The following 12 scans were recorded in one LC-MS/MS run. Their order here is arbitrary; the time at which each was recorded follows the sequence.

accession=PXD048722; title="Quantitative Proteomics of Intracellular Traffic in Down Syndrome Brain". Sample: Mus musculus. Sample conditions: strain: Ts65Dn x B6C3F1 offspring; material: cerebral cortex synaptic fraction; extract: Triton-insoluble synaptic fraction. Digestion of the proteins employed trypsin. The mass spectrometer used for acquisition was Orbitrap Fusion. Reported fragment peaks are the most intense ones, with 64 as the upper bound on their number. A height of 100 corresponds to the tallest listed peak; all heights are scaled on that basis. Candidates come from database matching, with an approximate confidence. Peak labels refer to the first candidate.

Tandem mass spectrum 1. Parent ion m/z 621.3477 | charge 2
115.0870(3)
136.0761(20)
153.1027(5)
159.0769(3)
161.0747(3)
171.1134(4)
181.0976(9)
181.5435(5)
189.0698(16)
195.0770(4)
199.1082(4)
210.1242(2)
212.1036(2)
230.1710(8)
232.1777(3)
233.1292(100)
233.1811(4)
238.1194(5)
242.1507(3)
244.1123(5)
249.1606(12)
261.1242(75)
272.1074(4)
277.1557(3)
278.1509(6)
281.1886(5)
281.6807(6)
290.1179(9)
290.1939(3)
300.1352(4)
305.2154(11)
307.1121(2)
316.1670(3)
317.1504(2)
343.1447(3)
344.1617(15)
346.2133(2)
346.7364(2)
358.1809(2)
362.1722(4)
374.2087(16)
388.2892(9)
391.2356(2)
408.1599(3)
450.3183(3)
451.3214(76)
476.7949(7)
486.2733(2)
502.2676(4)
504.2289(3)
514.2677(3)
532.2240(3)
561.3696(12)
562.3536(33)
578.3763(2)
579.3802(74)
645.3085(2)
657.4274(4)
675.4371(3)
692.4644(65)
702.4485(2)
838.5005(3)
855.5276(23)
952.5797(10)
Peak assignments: y1 at 451.3214, y2 at 579.3802, y3 at 692.4644, y4 at 855.5276, y5 at 952.5797, y5^2 at 476.7949, b2 at 189.0698, b3 at 290.1179, y2-H2O at 561.3696, y2-NH3 at 562.3536, y3-NH3 at 675.4371, y4-NH3 at 838.5005, b3-H2O at 272.1074, b5-H2O at 532.2240, b6-H2O at 645.3085, a2 at 161.0747, internal GT at 159.0769, internal TP-CO at 171.1134, internal TP-H2O at 181.0976, internal TP at 199.1082, internal PY-CO at 233.1292, internal LQ at 242.1507, internal YL-CO at 249.1606, internal PY at 261.1242, internal YL at 277.1557, internal TPY-H2O at 344.1617, internal TPY at 362.1722, internal PYL at 374.2087, internal PYLQ at 502.2676, imm Y at 136.0761, tag ion at 305.2154
Likeliest peptide: MGTPYLQK(tmtpro)
P(correct): 0.99
Eluted at 86.3 min

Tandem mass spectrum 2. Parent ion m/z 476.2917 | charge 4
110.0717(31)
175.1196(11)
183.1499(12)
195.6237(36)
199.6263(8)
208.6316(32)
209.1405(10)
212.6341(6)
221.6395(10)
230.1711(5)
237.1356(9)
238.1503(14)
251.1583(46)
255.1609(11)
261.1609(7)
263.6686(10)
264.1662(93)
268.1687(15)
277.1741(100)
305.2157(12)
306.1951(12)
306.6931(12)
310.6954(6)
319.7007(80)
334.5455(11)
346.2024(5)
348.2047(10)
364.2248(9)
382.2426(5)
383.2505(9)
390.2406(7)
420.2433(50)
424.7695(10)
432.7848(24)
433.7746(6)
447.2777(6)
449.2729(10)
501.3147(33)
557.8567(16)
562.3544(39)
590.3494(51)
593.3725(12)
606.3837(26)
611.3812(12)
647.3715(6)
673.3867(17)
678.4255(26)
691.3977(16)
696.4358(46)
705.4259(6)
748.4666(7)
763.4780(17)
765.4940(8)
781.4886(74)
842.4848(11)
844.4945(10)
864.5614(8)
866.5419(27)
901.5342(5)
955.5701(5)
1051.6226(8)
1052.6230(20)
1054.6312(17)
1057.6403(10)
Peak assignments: y1 at 175.1196, y4 at 765.4940, y4^2 at 383.2505, y5 at 864.5614, y5^2 at 432.7848, y6^2 at 501.3147, y6^3 at 334.5455, y7^2 at 557.8567, y8^2 at 606.3837, b1 at 420.2433, b3 at 590.3494, b4 at 691.3977, b6 at 901.5342, y4-NH3 at 748.4666, b4-H2O at 673.3867, a2 at 449.2729, a3 at 562.3544, internal PLH at 348.2047, imm H at 110.0717, tag ion at 305.2157
Likeliest peptide: (tmtpro)-N(deam)GITPLHVASK(tmtpro)R
P(correct): 0.99
Eluted at 85.9 min

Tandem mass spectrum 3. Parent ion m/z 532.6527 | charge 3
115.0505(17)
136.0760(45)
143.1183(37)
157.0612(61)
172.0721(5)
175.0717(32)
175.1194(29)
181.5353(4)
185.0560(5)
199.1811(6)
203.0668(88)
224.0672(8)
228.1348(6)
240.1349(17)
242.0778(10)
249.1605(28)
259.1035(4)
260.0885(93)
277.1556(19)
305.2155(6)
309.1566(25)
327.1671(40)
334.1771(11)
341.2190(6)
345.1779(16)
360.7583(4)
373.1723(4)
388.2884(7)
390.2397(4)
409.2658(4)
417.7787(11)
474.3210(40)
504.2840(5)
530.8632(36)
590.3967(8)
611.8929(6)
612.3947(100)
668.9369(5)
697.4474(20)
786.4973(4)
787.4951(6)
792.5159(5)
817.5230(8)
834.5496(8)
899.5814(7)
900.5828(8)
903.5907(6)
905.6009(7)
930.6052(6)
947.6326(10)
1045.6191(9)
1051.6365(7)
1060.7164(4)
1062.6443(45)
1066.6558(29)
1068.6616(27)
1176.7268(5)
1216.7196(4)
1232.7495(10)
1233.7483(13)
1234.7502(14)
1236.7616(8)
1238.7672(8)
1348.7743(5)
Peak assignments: y1 at 175.1194, y3^2 at 360.7583, y4 at 834.5496, y4^2 at 417.7787, y5 at 947.6326, y5^2 at 474.3210, y6 at 1060.7164, y6^2 at 530.8632, y7^2 at 612.3947, y8^2 at 668.9369, y9^2 at 697.4474, b2 at 203.0668, b3 at 260.0885, b4 at 373.1723, y2-NH3 at 590.3967, y4-NH3 at 817.5230, y4-NH3^2 at 409.2658, y5-NH3 at 930.6052, b2-H2O at 185.0560, b3-H2O at 242.0778, a2 at 175.0717, a4 at 345.1779, internal IN at 228.1348, internal IY-CO at 249.1605, internal IY at 277.1556, internal GIY at 334.1771, internal IIN at 341.2190, internal IYI at 390.2397, internal YIIN at 504.2840, imm Y at 136.0760, tag ion at 305.2155
Likeliest peptide: SDGIYIINLK(tmtpro)R
P(correct): 0.99
Eluted at 127.6 min

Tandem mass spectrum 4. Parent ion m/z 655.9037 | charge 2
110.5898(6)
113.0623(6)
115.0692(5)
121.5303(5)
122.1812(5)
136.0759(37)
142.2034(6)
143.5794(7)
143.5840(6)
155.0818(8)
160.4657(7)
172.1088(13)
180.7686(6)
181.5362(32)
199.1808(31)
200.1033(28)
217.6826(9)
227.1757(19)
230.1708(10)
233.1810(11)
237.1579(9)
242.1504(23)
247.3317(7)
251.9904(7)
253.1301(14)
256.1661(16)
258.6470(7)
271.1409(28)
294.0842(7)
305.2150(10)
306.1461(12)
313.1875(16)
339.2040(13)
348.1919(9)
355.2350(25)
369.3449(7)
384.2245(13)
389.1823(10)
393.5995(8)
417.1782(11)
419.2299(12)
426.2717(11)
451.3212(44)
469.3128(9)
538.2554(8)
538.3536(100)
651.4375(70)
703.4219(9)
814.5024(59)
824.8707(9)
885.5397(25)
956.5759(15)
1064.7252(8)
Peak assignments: y1 at 451.3212, y2 at 538.3536, y3 at 651.4375, y4 at 814.5024, y5 at 885.5397, y6 at 956.5759, b2 at 227.1757, b3 at 355.2350, b4 at 426.2717, a2 at 199.1808, internal QA-CO at 172.1088, internal QA at 200.1033, internal LQ at 242.1504, internal QAA at 271.1409, internal AAY at 306.1461, internal LQA at 313.1875, internal AYL at 348.1919, internal LQAA at 384.2245, internal AAYL at 419.2299, imm Y at 136.0759, tag ion at 305.2150
Likeliest peptide: LLQAAYLSK(tmtpro)
P(correct): 0.99
Eluted at 109.4 min

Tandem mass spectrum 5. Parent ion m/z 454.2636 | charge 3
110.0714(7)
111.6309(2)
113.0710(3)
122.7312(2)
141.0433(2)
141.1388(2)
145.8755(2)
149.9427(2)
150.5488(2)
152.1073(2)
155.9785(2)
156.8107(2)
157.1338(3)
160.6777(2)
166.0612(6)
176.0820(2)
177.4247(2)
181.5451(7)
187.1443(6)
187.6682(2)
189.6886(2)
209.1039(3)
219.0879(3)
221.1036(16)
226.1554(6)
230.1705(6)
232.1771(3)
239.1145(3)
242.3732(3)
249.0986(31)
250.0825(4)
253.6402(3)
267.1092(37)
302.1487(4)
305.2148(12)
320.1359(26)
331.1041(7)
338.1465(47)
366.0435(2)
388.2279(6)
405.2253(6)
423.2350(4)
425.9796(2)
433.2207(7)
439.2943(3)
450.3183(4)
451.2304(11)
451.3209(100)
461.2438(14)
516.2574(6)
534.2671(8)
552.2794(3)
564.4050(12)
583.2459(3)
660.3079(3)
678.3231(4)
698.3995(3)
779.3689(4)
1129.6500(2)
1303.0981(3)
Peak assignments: y1 at 451.3209, y2 at 564.4050, b2 at 267.1092, b3 at 338.1465, b4 at 451.2304, b5 at 552.2794, b2-H2O at 249.0986, b3-H2O at 320.1359, b4-H2O at 433.2207, b5-H2O at 534.2671, b7-H2O at 678.3231, b8-H2O at 779.3689, a2 at 239.1145, a4 at 423.2350, internal HA at 209.1039, imm H at 110.0714, tag ion at 305.2148
Likeliest peptide: EHALTSGTIK(tmtpro)
P(correct): 0.99
Eluted at 48.2 min

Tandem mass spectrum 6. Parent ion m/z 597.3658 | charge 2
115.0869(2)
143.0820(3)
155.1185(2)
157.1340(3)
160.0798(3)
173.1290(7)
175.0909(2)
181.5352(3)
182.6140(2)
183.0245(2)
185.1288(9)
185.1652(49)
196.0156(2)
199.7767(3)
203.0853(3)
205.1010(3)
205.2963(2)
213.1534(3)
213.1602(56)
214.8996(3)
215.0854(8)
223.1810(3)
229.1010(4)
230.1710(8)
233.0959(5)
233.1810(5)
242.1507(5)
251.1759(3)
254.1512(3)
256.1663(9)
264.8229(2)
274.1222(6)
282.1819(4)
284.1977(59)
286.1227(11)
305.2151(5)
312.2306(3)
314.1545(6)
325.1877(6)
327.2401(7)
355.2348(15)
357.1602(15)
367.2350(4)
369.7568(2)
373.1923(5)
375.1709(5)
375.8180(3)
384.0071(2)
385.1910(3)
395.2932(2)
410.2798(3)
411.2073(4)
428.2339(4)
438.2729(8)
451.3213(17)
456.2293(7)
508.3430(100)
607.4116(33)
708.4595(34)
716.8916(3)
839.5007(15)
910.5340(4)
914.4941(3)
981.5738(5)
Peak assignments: y1 at 451.3213, y2 at 508.3430, y3 at 607.4116, y4 at 708.4595, y5 at 839.5007, y6 at 910.5340, y7 at 981.5738, b2 at 213.1602, b3 at 284.1977, b4 at 355.2348, a2 at 185.1652, a4 at 327.2401, internal AA-CO at 115.0869, internal AA at 143.0820, internal IA-CO at 157.1340, internal AM-CO at 175.0909, internal IA at 185.1288, internal AM at 203.0853, internal MT-CO at 205.1010, internal MT-H2O at 215.0854, internal MT at 233.0959, internal IAA at 256.1663, internal AAM at 274.1222, internal AAMT at 375.1709, tag ion at 305.2151
Likeliest peptide: VIAAMTVGK(tmtpro)
P(correct): 0.99
Eluted at 91.9 min

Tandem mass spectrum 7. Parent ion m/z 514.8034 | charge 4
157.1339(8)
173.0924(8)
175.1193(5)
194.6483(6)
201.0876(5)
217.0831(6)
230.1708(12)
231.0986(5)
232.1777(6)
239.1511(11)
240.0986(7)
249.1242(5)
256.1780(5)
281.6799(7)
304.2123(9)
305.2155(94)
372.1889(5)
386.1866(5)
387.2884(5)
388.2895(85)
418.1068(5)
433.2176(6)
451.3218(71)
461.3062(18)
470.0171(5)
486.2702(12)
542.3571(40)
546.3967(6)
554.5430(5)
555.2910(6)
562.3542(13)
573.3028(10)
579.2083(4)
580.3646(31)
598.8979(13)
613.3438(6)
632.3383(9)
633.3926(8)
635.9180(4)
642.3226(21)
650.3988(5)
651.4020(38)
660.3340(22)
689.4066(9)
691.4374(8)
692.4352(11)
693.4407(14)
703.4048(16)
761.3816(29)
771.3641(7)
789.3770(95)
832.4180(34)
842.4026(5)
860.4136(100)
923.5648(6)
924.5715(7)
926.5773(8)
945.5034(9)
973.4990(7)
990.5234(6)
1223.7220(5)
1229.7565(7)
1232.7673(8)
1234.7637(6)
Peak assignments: y1 at 451.3218, y2 at 580.3646, y3 at 651.4020, y4^2 at 542.3571, y5^2 at 598.8979, b2 at 256.1780, b4 at 486.2702, b5 at 573.3028, b6 at 660.3340, b7 at 789.3770, b8 at 860.4136, b9 at 973.4990, b10^2 at 703.4048, y2-H2O at 562.3542, y2-H2O^2 at 281.6799, y3-H2O at 633.3926, b2-NH3 at 239.1511, b5-H2O at 555.2910, b6-H2O at 642.3226, b7-H2O at 771.3641, b7-H2O^2 at 386.1866, b8-H2O at 842.4026, a6 at 632.3383, a7 at 761.3816, a8 at 832.4180, a9 at 945.5034, internal EA-CO at 173.0924, internal EA at 201.0876, internal ES at 217.0831, internal TE at 231.0986, internal LK(tmtpro) at 546.3967, tag ion at 305.2155
Likeliest peptide: VRTESSEALK(tmtpro)AEK(tmtpro)
P(correct): 0.99
Eluted at 49.6 min

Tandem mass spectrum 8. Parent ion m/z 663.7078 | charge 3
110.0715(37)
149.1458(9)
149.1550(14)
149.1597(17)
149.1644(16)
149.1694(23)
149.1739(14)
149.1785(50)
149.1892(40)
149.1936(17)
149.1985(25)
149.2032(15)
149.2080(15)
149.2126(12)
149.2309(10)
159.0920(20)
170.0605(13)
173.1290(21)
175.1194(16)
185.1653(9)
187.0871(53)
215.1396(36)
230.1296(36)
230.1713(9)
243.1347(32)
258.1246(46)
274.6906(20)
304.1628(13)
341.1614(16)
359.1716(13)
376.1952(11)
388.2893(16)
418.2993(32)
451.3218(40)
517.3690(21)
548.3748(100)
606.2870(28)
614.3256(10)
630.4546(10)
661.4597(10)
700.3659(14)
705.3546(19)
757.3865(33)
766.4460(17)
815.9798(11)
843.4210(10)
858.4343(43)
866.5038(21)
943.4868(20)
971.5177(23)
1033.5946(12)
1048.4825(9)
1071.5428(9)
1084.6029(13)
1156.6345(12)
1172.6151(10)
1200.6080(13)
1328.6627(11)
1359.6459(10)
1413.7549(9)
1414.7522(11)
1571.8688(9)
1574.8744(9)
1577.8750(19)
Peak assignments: y1 at 451.3218, y2 at 548.3748, y2^2 at 274.6906, y3 at 661.4597, y10^2 at 766.4460, y11^2 at 815.9798, y12^2 at 866.5038, b2 at 258.1246, b3 at 359.1716, b10 at 1200.6080, b11 at 1328.6627, b3-H2O at 341.1614, a2 at 230.1296, a10 at 1172.6151, imm W at 159.0920
Likeliest peptide: AWTVEQLRSEQLPK(tmtpro)
P(correct): 0.99
Eluted at 119.5 min

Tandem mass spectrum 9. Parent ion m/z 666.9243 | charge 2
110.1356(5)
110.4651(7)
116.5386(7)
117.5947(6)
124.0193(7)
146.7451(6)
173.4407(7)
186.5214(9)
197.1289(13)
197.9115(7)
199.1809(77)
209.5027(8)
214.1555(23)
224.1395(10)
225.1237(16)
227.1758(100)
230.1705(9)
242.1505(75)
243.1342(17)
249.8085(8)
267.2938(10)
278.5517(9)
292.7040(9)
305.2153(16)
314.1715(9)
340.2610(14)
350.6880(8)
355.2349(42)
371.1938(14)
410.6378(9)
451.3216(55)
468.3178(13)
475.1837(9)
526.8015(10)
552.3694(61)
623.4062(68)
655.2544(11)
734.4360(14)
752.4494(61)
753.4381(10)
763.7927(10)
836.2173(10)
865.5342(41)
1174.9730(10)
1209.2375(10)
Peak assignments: y1 at 451.3216, y2 at 552.3694, y3 at 623.4062, y4 at 752.4494, y5 at 865.5342, b2 at 227.1758, b3 at 340.2610, b4 at 468.3178, y4-H2O at 734.4360, a2 at 199.1809, internal LQ-CO at 214.1555, internal LE-H2O at 225.1237, internal LQ at 242.1505, internal LE at 243.1342, internal LEA at 314.1715, internal LLQ at 355.2349, internal QLE at 371.1938, tag ion at 305.2153
Likeliest peptide: LLLQLEATK(tmtpro)
P(correct): 0.99
Eluted at 137.4 min

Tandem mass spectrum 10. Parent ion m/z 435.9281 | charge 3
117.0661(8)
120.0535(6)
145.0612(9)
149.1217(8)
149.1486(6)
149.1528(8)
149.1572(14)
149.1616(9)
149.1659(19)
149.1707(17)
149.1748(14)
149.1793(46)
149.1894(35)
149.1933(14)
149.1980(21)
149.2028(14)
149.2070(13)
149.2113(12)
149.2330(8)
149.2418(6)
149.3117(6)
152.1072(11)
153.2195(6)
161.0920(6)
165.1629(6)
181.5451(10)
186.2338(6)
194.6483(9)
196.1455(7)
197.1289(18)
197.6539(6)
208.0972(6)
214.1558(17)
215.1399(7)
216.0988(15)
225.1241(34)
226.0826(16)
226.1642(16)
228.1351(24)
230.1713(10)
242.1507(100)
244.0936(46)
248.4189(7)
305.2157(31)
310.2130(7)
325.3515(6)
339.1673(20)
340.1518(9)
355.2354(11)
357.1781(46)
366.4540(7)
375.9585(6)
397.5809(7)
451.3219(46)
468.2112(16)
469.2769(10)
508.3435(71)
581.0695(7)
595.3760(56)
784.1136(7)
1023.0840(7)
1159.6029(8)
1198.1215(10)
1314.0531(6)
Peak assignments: y1 at 451.3219, y1^2 at 226.1642, y2 at 508.3435, y3 at 595.3760, b2 at 242.1507, b3 at 355.2354, b4 at 469.2769, b2-NH3 at 225.1241, a2 at 214.1558, internal INE-H2O at 339.1673, internal INE at 357.1781, tag ion at 305.2157
Likeliest peptide: LQINELSGK(tmtpro)
P(correct): 0.99
Eluted at 96.1 min

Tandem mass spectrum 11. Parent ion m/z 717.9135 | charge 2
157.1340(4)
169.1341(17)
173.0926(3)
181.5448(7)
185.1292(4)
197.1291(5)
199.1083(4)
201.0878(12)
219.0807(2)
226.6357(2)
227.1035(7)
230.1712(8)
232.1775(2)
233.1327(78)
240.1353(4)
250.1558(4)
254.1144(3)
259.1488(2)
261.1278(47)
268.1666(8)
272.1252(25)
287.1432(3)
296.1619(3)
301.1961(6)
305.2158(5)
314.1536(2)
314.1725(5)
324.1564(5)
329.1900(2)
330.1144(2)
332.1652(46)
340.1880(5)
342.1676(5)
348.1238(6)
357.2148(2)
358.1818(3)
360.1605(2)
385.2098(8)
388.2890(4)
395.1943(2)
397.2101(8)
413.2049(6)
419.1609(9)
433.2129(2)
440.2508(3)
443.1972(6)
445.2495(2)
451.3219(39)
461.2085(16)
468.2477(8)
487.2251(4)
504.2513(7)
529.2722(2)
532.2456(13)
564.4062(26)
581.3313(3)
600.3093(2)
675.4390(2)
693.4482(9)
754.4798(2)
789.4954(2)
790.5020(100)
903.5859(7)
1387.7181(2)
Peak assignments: y1 at 451.3219, y2 at 564.4062, y3 at 693.4482, y4 at 790.5020, y5 at 903.5859, b2 at 261.1278, b3 at 332.1652, b4 at 461.2085, b5 at 532.2456, y3-H2O at 675.4390, b2-CH4SO at 197.1291, b3-CH4SO at 268.1666, b3-H2O at 314.1536, b4-CH4SO at 397.2101, b4-H2O at 443.1972, b5-CH4SO at 468.2477, b6-CH4SO at 581.3313, a2 at 233.1327, a4 at 433.2129, a5 at 504.2513, internal IA-CO at 157.1340, internal AE-CO at 173.0926, internal IA at 185.1292, internal PE-CO at 199.1083, internal AE at 201.0878, internal PE at 227.1035, internal AEA-H2O at 254.1144, internal AEA at 272.1252, internal IAE-H2O at 296.1619, internal IAE at 314.1725, internal IPE at 340.1880, internal IAEA at 385.2098, tag ion at 305.2158
Likeliest peptide: M(ox)IAEAIPELK(tmtpro)
P(correct): 0.99
Eluted at 123.9 min

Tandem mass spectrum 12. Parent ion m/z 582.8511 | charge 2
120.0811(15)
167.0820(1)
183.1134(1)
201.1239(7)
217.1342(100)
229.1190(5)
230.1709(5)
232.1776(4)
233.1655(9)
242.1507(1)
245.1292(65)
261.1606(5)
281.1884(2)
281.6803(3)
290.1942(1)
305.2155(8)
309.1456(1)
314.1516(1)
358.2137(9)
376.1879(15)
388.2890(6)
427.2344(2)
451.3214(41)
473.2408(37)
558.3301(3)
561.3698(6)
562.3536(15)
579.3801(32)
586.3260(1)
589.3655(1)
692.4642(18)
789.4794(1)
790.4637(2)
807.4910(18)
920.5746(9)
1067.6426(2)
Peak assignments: y1 at 451.3214, y2 at 579.3801, y3 at 692.4642, y4 at 807.4910, y5 at 920.5746, y6 at 1067.6426, b2 at 245.1292, b3 at 358.2137, b4 at 473.2408, b5 at 586.3260, y2-H2O at 561.3698, y2-NH3 at 562.3536, y4-H2O at 789.4794, y4-NH3 at 790.4637, a2 at 217.1342, a5 at 558.3301, internal LD-CO at 201.1239, internal LD at 229.1190, internal FL-CO at 233.1655, internal IQ at 242.1507, internal FL at 261.1606, internal FLD at 376.1879, imm F at 120.0811, tag ion at 305.2155
Likeliest peptide: PFLDIQK(tmtpro)
P(correct): 0.99
Eluted at 123.0 min